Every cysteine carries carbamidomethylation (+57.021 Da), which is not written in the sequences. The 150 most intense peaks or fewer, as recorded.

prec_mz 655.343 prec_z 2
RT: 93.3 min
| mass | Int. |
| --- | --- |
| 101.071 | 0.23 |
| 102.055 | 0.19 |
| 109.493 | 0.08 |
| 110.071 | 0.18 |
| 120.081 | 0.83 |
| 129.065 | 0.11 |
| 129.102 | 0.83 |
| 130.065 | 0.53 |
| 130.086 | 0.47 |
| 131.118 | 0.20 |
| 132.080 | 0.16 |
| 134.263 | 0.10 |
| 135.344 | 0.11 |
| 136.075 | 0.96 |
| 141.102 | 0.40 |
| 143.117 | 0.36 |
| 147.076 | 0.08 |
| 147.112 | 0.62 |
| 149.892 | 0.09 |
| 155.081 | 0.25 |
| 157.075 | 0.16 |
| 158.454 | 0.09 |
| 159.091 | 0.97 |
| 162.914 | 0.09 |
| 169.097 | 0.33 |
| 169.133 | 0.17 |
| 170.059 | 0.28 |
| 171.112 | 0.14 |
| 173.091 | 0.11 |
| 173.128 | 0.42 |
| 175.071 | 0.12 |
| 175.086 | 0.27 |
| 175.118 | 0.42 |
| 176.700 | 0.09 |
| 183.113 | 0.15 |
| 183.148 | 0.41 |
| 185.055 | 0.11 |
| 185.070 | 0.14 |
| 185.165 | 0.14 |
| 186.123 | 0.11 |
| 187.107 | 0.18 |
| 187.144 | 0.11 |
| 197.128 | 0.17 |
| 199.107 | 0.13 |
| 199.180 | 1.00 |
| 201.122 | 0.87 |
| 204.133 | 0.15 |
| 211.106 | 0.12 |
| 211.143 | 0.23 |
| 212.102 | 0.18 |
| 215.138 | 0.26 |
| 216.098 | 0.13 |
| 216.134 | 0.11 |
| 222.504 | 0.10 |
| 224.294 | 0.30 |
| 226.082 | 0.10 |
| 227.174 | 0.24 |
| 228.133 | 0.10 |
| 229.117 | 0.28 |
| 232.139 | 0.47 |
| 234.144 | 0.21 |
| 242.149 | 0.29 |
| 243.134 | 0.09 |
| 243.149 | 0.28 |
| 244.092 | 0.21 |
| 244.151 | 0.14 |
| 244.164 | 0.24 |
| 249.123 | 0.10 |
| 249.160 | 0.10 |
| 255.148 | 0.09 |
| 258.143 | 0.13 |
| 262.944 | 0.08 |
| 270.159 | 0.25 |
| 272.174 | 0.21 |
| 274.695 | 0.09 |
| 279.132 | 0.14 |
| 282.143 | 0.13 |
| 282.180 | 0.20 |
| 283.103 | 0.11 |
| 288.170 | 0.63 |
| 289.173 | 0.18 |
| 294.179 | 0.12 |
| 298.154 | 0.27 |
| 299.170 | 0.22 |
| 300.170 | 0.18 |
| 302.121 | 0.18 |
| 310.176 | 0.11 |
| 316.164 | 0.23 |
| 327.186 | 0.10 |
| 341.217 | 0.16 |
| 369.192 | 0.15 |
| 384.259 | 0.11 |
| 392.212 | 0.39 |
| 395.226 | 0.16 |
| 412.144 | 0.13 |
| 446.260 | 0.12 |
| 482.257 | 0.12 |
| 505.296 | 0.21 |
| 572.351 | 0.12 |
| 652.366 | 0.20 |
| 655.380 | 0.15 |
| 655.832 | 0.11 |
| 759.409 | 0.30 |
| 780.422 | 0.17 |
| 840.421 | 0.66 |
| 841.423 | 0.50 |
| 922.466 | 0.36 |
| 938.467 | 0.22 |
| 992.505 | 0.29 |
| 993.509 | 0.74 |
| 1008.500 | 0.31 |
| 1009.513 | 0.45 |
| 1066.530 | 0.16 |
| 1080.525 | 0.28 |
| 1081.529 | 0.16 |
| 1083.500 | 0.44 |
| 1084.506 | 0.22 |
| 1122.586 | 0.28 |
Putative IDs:
1) LLNEPNFSTFK (prob. 99%)
Modified residues: none | Elemental formula: C61H92N14O18 | Intensity explained: 22% | Backbone bonds with an ion: 7 of 10 | Precursor neutral mass: 1308.671 Da
What each peak is:
ion	m/z
immonium E	102.055
immonium F	120.081
y1-18	129.102
y1-17	130.086
y1	147.112
a2	199.180
b2	227.174
y2	294.179
b3	341.217
y3	395.226
y4	482.257
y7	840.421
y7+i	841.423
y9	1083.500
y9+i	1084.506

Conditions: Recorded for this sample: organism: Arabidopsis thaliana; strain: Col-0; material: purified chloroplasts from rosette leaves; time: about 9 weeks after sowing; medium: potting mix, short day (10 h light); extract: PreOmics iST lysis, S-trap tryptic digest. Protein cleavage by trypsin. MS/MS on Q Exactive HF, fragmentation by HCD.